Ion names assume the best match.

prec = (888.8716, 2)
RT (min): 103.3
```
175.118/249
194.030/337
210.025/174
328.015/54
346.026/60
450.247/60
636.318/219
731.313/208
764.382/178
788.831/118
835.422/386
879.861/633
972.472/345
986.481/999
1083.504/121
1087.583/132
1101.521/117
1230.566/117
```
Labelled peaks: 175.118 y1 | 450.247 y3 | 636.318 y4 | 764.382 y5 | 835.422 y6 | 972.472 y7 | 1101.521 y8 | 1230.566 y9 | 731.313 y11^2 | 788.831 y12^2 | 1083.504 y8-18 | 879.861 prec-18^2
Peptide candidates:
* EADC[Carbamidomethyl]AEEHAQWFQR (prob. 99%)
Elemental formula: C75H105N23O26S | Precursor mass error: -2.0 ppm | Matched intensity: 61% | Protein match: DNA mismatch repair protein MutL (mutL, Q88DD1) | Residues: 505-518 | Residues the ladder does not order: E1-A2, C4-A5, F12-Q13

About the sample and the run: Source species: Pseudomonas putida KT2440. The sample was digested using trypsin. Measured on LTQ Orbitrap XL.